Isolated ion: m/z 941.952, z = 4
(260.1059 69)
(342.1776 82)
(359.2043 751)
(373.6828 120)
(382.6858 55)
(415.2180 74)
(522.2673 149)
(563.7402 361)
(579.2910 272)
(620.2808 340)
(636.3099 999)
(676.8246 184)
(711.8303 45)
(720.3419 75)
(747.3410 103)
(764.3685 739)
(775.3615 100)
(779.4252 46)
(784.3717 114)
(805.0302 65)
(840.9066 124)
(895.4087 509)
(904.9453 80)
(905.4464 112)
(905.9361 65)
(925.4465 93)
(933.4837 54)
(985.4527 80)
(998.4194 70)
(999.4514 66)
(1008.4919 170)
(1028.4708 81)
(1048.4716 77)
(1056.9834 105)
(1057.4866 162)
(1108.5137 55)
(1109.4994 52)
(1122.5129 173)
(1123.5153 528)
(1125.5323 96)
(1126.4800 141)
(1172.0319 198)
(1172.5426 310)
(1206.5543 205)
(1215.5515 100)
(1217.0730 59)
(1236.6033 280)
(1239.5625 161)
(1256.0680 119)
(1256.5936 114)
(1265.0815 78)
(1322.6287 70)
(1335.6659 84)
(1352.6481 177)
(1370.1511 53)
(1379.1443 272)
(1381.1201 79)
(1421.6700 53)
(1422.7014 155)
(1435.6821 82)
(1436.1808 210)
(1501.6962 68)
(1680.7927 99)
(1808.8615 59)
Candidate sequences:
  MTSHHFEGAQILSQLQC[Carbamidomethyl]SGMVSVLDLMQGGYPSR - 90%
PTMs: carbamidomethylation on C17 | Chemical formula: C160H254N46O51S4 | Monoisotopic mass: 3763.7579 Da | Matched intensity: 90% | Bonds covered: 22 of 33 | From protein: Unconventional myosin-VI (MYO6, Q9UM54) | Species: Homo sapiens
Matched peaks:
internal-MQ: 260.11
y3-NH3: 342.18
y3: 359.20
y7-H2O++: 373.68
y7++: 382.69
internal-SVLD: 415.22
y4: 522.27
b10++: 563.74
y5: 579.29
b11++: 620.28
y6: 636.31
b12++: 676.82
b13-NH3++: 711.83
b13++: 720.34
y7-NH3: 747.34
y7: 764.37
b14-H2O++: 775.36
b14++: 784.37
b15++: 840.91
y8: 895.41
b16++: 904.95
b16++ 13C: 905.45
b9: 998.42
y9: 1008.49
b18++: 1028.47
b19-NH3++: 1048.47
b19++: 1056.98
b19++ 13C: 1057.49
b20++: 1122.51
y10: 1123.52
b10: 1126.48
b21++: 1172.03
b21++ 13C: 1172.54
b22-H2O++: 1206.55
b22++: 1215.55
y11: 1236.60
b11: 1239.56
b23-H2O++: 1256.07
b23++: 1265.08
y12: 1335.67
b12: 1352.65
b25-H2O++: 1370.15
b25++: 1379.14
b13-H2O: 1421.67
y13: 1422.70
b26++: 1435.68
b26++ 13C: 1436.18
b15: 1680.79
b16: 1808.86

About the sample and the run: Organism(s): Homo sapiens. Sample conditions: strain: MCF7; material: cells; extract: pan-14-3-3 immunoprecipitation. Cleavage enzyme: trypsin. The measurements used Orbitrap Exploris 480 as the mass spectrometer and HCD for fragmentation.